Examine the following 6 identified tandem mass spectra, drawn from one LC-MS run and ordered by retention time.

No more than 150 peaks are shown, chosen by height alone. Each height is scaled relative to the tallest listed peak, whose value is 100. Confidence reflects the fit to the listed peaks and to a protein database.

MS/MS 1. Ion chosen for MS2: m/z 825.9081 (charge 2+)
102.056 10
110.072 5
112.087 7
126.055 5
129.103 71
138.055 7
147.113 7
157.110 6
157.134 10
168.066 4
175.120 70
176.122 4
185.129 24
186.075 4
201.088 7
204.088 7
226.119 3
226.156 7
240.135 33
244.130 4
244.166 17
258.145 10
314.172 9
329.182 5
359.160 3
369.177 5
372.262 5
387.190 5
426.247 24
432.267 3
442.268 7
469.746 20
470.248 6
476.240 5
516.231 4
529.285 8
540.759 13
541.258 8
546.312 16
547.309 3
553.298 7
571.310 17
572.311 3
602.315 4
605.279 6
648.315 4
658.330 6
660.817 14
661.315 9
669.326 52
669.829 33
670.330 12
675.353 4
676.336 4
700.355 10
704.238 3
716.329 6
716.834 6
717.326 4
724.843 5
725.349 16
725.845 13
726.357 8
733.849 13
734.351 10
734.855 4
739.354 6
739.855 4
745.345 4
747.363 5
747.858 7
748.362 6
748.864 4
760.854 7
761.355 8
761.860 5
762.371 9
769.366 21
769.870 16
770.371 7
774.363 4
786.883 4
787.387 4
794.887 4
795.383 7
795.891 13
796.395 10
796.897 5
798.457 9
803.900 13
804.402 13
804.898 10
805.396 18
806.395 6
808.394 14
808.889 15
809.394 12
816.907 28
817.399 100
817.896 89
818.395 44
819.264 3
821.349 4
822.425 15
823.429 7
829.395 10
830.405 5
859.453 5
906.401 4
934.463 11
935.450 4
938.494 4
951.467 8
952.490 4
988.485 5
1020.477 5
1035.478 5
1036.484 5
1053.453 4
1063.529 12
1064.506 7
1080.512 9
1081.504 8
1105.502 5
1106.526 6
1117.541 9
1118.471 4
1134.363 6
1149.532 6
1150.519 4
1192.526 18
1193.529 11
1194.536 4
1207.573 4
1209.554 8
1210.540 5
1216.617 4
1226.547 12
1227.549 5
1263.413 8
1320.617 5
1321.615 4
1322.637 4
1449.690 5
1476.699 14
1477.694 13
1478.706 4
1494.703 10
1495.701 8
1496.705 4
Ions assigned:
y1 175.120
y3 432.267
y4 546.312
y5 675.353
y6 822.425
y7 951.467
y7++ 476.240
y8 1080.512
y8++ 540.759
y9 1209.554
y9++ 605.279
y10++ 669.326
y11++ 733.849
y12++ 769.366
b2 185.129
b3 314.172
b4 442.268
b5 571.310
b6 700.355
b7 829.395
b9 1105.502
b12 1476.699
y1-H2O 157.110
y4-NH3 529.285
y5-NH3 658.330
y6-NH3 805.396
y9-NH3 1192.526
y10-NH3++ 660.817
y11-H2O++ 724.843
y12-NH3++ 760.854
b5-H2O 553.298
a2 157.134
parent-H2O++ 816.907
parent-NH3++ 817.399
internal AE 201.088
internal EK-H2O 240.135
internal EK 258.145
internal AEK 329.182
internal EKE-H2O 369.177
internal EKE 387.190
internal EKEE 516.231
imm E 102.056
imm R-NH3 112.087
y1 M+1 176.122
y8++ M+1 541.258
b5 M+1 572.311
y10-NH3++ M+1 661.315
y10++ M+1 669.829
y10++ M+2 670.330
y11++ M+1 734.351
y11++ M+2 734.855
y12-NH3++ M+1 761.355
y12-NH3++ M+2 761.860
y12++ M+1 769.870
y12++ M+2 770.371
y6-NH3 M+1 806.395
parent-NH3++ M+1 817.896
parent-NH3++ M+2 818.395
y6 M+1 823.429
b7 M+1 830.405
y9-NH3 M+1 1193.529
y9-NH3 M+2 1194.536
b12 M+1 1477.694
b12 M+2 1478.706
Best hit: IAEKEEEFENTRR [high, 99%]
Intensity explained: 59%
Neutral mass: 1649.802 Da
Order taken from the database: T11-R12

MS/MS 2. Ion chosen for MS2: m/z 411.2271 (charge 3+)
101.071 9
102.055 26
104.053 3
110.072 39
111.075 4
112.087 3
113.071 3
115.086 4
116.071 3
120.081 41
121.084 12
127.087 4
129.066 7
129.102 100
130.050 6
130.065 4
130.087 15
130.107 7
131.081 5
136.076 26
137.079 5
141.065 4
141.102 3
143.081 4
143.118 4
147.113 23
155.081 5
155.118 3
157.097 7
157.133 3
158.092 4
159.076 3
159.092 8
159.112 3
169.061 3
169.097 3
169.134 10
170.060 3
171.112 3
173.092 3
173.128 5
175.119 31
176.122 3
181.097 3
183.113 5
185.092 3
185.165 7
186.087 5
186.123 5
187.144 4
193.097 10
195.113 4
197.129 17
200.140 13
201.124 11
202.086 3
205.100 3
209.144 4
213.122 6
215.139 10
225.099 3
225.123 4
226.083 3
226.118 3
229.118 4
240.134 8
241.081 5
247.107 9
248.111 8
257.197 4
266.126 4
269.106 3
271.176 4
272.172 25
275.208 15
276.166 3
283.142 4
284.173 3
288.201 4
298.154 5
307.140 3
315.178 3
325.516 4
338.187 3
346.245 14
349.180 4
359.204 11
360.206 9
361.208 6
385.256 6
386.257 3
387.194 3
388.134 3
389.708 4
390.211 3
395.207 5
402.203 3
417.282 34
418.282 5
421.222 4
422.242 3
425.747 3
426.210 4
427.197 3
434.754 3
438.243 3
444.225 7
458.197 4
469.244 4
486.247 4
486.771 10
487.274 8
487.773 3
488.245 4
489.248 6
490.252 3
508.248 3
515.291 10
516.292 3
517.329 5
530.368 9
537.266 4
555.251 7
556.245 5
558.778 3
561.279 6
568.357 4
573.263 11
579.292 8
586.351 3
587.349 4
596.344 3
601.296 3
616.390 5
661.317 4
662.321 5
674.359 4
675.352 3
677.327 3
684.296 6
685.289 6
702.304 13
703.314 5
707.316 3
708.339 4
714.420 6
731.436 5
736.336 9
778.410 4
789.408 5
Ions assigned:
y1 147.113
y2 275.208
y3 346.245
y4 417.282
y4++ 209.144
y5 530.368
b2 315.178
b2++ 158.092
b3 444.225
b4 573.263
b5 702.304
y1-H2O 129.102
y1-NH3 130.087
y2-H2O 257.197
b2-NH3 298.154
b3-H2O 426.210
b3-NH3 427.197
b4-H2O 555.251
b4-NH3 556.245
b5-H2O 684.296
b5-NH3 685.289
internal AAK 271.176
internal EEE 388.134
imm E 102.055
imm W 159.092
y4 M+1 418.282
b5 M+1 703.314
Best hit: KWEEELAAKK [high, 99%]
Intensity explained: 32%
Neutral mass: 1230.659 Da
Order taken from the database: K1-W2

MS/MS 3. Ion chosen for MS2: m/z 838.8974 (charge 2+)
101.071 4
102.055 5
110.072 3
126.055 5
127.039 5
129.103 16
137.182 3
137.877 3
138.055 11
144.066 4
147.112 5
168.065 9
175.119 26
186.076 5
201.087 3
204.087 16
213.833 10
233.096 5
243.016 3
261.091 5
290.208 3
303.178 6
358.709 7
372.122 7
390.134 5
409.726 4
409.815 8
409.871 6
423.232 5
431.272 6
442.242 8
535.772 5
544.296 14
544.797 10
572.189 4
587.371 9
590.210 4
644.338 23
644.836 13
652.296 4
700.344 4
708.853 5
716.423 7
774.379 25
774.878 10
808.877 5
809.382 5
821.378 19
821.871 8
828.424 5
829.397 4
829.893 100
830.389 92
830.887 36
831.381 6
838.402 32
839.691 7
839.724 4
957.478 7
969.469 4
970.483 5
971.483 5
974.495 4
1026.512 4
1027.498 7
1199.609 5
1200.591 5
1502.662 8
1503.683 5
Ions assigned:
y1 175.119
y2 303.178
y3 431.272
y4 587.371
y5 716.423
y6++ 423.232
y7 974.495
y8++ 544.296
y10++ 644.338
y11++ 708.853
y12++ 774.379
b2 261.091
b3 390.134
b5 590.210
b12 1502.662
y6-NH3 828.424
y7-NH3 957.478
y9-NH3 1199.609
y11-NH3++ 700.344
b3-H2O 372.122
a1 102.055
a2 233.096
parent-H2O++ 829.893
internal EA 201.087
imm Q 101.071
y8++ M+1 544.797
y10++ M+1 644.836
y12++ M+1 774.878
parent-H2O++ M+1 830.389
parent-H2O++ M+2 830.887
parent-H2O++ M+3 831.381
Best hit: EMEAELEEERKQR [high, 99%]
Intensity explained: 63%
Neutral mass: 1675.780 Da
Order taken from the database: A4-E5

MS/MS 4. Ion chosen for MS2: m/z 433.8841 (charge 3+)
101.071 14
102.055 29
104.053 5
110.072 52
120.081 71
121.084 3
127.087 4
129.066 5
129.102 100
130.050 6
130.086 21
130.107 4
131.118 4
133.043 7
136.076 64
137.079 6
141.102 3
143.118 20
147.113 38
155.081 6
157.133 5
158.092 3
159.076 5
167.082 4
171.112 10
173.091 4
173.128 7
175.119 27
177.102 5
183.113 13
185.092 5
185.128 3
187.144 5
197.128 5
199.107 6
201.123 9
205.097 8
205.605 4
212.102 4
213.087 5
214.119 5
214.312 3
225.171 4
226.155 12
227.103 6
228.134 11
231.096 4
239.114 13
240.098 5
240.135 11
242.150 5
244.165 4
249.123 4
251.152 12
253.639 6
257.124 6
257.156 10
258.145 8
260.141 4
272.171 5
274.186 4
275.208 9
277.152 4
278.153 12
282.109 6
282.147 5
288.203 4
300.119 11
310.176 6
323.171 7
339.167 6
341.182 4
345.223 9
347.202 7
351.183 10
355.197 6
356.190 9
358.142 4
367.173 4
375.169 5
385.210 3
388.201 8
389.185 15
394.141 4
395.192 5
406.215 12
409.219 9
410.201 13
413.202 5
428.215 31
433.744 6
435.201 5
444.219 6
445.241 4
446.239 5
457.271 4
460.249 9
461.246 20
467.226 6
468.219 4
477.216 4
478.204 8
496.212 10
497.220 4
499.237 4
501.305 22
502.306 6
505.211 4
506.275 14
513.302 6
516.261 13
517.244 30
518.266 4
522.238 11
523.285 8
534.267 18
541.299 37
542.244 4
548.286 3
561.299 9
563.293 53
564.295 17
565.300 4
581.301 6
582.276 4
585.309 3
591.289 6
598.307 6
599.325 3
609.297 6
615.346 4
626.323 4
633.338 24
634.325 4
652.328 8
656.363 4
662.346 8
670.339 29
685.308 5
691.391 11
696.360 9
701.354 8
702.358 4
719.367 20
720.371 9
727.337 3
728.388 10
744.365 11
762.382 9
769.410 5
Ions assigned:
y1 147.113
y2 275.208
y4 501.305
y4++ 251.152
y5 615.346
b2 260.141
b3 375.169
b4 522.238
b5 685.308
y1-H2O 129.102
y1-NH3 130.086
y4-H2O++ 242.150
b3-NH3 358.142
b4-NH3 505.211
parent-NH3+++ 428.215
internal PEK 355.197
internal MDF 394.141
imm E 102.055
imm M 104.053
imm F 120.081
imm Y 136.076
imm F M+1 121.084
y1-H2O M+1 130.107
imm Y M+1 137.079
y4 M+1 502.306
Best hit: KMDFYNPEKK [high, 98%]
Intensity explained: 31%
Neutral mass: 1298.630 Da
Order taken from the database: K1-M2, P7-E8
Likely co-fragmented peptide: HTGAELKGPFSR/3 at m/z 433.90, with y1 175.119, b2 239.114, b4 367.173, y3 409.219, b5 496.212, y4 506.275, y5 563.293, b6 609.297, y6 691.391

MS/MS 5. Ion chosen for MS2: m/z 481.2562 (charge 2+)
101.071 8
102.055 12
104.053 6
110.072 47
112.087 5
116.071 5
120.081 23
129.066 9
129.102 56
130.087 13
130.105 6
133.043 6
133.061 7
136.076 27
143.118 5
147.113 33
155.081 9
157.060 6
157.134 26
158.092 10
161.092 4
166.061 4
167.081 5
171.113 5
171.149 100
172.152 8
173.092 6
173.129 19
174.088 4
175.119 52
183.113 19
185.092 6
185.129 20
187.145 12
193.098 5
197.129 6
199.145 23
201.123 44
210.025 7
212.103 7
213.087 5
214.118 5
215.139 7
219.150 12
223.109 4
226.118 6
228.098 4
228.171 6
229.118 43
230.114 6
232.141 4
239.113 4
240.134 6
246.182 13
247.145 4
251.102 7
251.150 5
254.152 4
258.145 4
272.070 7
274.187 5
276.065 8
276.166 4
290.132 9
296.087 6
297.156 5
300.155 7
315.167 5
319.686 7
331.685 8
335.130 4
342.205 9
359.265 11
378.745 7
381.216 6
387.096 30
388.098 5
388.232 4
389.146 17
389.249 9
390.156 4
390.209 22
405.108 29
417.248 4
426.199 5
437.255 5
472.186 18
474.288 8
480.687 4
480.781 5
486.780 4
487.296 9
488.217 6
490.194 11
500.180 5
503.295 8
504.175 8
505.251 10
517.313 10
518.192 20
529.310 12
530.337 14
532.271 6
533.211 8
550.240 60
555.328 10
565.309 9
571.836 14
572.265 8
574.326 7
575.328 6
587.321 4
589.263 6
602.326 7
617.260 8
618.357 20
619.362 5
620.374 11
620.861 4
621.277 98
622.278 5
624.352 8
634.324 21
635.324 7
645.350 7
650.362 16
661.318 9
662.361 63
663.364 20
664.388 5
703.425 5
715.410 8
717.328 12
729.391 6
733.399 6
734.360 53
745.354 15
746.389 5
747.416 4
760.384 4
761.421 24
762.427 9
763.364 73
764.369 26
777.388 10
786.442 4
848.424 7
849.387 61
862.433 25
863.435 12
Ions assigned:
y1 147.113
y2 246.182
y3 359.265
y4 474.288
y5 634.324
y6 763.364
y7 862.433
b2 199.145
b4 488.217
y1-H2O 129.102
y1-NH3 130.087
y2-H2O 228.171
y6-H2O 745.354
a2 171.149
imm E 102.055
imm C(cam) 133.043
y1-H2O M+1 130.105
a2 M+1 172.152
y5 M+1 635.324
y6 M+1 764.369
y7 M+1 863.435
Best hit: VVEC[+57.0215]DIVK [high, 99%]
Intensity explained: 24%
Neutral mass: 960.498 Da
Order taken from the database: none

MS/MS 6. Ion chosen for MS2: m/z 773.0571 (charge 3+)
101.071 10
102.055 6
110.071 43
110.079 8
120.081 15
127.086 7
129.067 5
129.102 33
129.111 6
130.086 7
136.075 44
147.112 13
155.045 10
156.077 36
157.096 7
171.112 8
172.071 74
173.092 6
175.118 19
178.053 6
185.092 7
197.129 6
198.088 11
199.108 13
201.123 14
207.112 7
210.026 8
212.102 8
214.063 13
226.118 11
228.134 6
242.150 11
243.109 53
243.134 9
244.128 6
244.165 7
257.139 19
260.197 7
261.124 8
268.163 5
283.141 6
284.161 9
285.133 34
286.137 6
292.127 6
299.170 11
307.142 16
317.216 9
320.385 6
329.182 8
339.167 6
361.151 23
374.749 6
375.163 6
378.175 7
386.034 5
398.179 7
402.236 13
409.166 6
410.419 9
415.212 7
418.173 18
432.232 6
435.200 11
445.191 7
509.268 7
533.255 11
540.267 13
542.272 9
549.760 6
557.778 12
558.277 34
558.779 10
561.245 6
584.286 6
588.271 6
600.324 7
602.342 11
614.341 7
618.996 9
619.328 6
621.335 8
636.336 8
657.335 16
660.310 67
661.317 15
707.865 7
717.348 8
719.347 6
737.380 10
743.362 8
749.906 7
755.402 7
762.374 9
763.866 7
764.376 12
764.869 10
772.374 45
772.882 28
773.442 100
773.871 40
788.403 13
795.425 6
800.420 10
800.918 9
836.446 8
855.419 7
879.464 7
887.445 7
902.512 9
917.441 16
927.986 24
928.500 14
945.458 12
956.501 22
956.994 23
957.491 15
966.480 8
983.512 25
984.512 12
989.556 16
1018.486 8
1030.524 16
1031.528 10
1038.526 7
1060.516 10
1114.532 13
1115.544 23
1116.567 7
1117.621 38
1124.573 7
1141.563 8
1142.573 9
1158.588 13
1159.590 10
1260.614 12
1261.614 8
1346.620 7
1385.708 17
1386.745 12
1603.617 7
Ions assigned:
y1 147.112
y2 307.142
y3 435.200
y5 660.310
y6 788.403
y7 917.441
y8 1030.524
y9 1158.588
y10++ 636.336
y11 1385.708
y12++ 749.906
y13++ 800.420
y15++ 879.464
y16++ 927.986
y17++ 956.501
b2 172.071
b3 243.109
y1-H2O 129.102
y1-NH3 130.086
y3-NH3 418.173
b2-NH3 155.045
b5-H2O 445.191
b12-H2O 1141.563
internal AYG 292.127
internal TIN 329.182
imm Q 101.071
imm E 102.055
imm Y 136.075
y5 M+1 661.317
y13++ M+1 800.918
y17++ M+1 956.994
y17++ M+2 957.491
y8 M+1 1031.528
b12-H2O M+1 1142.573
y9 M+1 1159.590
Best hit: GNAYGPSATINIQIEKPQQC[+57.0215]K [high, 99%]
Intensity explained: 33%
Neutral mass: 2316.149 Da
Order taken from the database: G1-N2, S7-A8, P17-Q18

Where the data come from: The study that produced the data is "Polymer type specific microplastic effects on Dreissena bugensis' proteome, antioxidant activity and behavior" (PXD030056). The biological material was derived from Dreissena rostriformis bugensis. The digesting enzyme was trypsin. Which instrument? Q Exactive HF-X.